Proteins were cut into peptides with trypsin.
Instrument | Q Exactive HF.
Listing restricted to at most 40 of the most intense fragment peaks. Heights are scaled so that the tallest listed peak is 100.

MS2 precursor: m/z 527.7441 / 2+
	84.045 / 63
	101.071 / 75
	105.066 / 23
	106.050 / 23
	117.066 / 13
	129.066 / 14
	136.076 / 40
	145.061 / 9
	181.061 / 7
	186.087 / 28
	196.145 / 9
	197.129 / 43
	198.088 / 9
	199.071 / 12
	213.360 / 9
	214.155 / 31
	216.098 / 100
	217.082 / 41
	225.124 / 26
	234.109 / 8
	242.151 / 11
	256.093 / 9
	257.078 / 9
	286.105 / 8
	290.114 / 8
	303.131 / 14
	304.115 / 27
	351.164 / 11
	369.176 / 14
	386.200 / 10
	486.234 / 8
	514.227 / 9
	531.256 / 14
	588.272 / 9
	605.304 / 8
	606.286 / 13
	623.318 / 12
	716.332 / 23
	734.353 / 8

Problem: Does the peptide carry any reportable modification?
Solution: None.

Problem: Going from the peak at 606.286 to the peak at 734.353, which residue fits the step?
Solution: The separation is 128.067, consistent with glutamine (Q) at residue mass 128.059.

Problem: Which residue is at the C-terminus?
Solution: S, serine.

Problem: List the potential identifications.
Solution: QLGSYGQSQS
Est. probability: 99%

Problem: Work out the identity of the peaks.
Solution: y2-H2O at 216.098; a1 at 101.071; imm(Q-NH3) at 84.045; y2-NH3 at 217.082; imm(Y) at 136.076; a2 at 214.155; internal GQ at 186.087; y3-NH3 at 304.115; b2-NH3 at 225.124; y1 at 106.050; b7-H2O at 716.332; y3-H2O at 303.131; b5-H2O at 531.256; b4-NH3 at 369.176; b6 at 606.286; internal GS-CO at 117.066; b2 at 242.151; b4 at 386.200; internal GS at 145.061; b6-H2O at 588.272; y2 at 234.109; b7 at 734.353

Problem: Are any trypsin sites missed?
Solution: Zero.

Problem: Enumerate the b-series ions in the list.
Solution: b2, b4, b6 and b7.

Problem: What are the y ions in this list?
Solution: y1 and y2.